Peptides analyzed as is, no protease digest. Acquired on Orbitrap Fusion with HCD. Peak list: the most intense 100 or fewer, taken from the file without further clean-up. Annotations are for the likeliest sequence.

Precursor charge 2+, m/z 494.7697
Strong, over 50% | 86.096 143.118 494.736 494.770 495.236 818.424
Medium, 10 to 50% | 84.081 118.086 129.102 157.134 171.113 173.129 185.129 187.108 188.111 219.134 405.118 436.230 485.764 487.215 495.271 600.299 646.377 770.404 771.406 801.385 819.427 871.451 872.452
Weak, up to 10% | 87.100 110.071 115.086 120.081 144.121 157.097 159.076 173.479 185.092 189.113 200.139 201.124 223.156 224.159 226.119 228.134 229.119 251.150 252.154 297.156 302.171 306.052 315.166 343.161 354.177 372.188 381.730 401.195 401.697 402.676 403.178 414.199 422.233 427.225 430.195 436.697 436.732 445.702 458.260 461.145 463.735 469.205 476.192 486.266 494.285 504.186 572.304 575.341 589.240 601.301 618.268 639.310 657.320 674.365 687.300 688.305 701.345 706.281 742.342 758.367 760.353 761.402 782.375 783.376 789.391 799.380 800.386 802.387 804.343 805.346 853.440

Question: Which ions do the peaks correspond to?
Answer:
m/z 118.086: y1+ +V
m/z 219.134: y2+ +T
m/z 575.341: y5+ +KDI
m/z 646.377: y6+ +A
m/z 761.402: y7+ +D
m/z 818.424: y8+ +G
m/z 171.113: b2+ +GL
m/z 228.134: b3+ +G
m/z 343.161: b4+ +D
m/z 414.199: b5+ +A
m/z 657.320: b7+ +KD
m/z 770.404: b8+ +I
m/z 871.451: b9+ +T
m/z 436.230: b9++
m/z 201.124: y2-H2O+
m/z 639.310: b7-H2O+
m/z 853.440: b9-H2O+
m/z 427.225: b9-H2O++
m/z 143.118: a2+
m/z 200.139: a3+
m/z 315.166: a4+
m/z 485.764: p-H2O++
m/z 494.770: p++
m/z 229.119: int. DI
m/z 372.188: int. GDAK
m/z 430.195: int. DAKD
m/z 458.260: int. KDIT
m/z 84.081: K-NH3 immonium
m/z 86.096: L/I immonium
m/z 87.100: L/I immonium isotope
m/z 144.121: a2+ isotope
m/z 436.732: b9++ isotope
m/z 486.266: p-H2O++ isotope
m/z 495.271: p++ isotope
m/z 771.406: b8+ isotope
m/z 819.427: y8+ isotope
m/z 872.452: b9+ isotope

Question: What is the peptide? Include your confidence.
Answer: {"GLGDAKDITV": "almost certain, 99%"}

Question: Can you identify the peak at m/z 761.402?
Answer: The peak at m/z 761.402 comes from y7+, that is, the last 7 residues (DAKDITV), charge 1+.